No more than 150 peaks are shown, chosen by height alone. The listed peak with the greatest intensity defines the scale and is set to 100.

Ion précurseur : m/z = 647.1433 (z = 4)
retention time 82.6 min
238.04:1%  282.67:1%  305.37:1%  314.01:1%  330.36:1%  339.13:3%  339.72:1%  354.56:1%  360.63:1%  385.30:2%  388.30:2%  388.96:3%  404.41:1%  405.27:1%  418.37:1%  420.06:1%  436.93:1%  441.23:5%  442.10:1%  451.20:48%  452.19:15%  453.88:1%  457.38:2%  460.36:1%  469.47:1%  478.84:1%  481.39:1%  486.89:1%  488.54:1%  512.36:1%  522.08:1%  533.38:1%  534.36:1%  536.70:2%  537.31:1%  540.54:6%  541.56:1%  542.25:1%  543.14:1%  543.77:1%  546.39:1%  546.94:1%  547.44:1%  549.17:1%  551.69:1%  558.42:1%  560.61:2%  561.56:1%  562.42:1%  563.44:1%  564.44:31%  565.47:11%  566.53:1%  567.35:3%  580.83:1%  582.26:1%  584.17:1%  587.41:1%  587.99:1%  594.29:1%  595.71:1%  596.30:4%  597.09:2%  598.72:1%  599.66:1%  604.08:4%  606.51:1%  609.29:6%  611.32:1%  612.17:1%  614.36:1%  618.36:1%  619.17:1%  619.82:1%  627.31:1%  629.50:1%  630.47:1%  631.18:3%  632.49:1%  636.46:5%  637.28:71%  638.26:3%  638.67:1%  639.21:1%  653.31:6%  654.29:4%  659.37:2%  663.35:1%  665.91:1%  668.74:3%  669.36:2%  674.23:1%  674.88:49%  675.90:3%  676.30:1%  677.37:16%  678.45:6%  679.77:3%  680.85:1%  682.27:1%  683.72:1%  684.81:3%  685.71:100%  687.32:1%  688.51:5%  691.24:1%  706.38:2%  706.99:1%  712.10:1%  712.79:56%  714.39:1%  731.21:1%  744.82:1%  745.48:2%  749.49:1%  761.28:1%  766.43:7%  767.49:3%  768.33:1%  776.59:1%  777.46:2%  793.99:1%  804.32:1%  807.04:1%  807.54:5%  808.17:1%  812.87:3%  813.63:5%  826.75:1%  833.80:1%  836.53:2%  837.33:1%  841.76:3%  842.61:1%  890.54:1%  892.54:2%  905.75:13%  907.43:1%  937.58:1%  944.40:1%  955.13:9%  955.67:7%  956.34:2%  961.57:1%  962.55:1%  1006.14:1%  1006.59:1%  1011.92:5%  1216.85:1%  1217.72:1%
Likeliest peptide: [TMTpro]-MITGETK[TMTpro]PSAGQVLLK[TMTpro]
Chance of being right: 99%
Formula: C97[13C]21H204N22[15N]6O32S | Calculated mass: 2584.5444 Da | Bond coverage: 8 of 15 | From protein: ABC-type organic anion transporter ABCA8A (Abca8a, Q8K442) | Residues: 1334-1349 | Taxon: Mus musculus | Observed mass: 2584.544 Da | Order taken from the database: M1-E5, T6-K7, P8-S9, G11-Q12
Ion assignments: 339.13 y3^2+, 451.20 y1, 452.19 y1 iso1, 564.44 y2, 565.47 y2 iso1, 677.37 y3, 678.45 y3 iso1, 685.71 b7^2+, 777.46 b9^2+, 812.87 b10^2+, 836.53 b5, 905.75 b12^2+, 955.13 b13^2+

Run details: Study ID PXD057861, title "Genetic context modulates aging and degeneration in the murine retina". The biological source of the sample is Mus musculus. The sample: material: retina; mixed conditions: nine mouse strains at 4, 12 and 18 months, both sexes, plus pooled carrier channel. The peptides come from proteins digested with trypsin. For these measurements the instrument was Orbitrap Eclipse and fragmentation was done by CID. The fragment scans are low resolution (about ±0.5 m/z).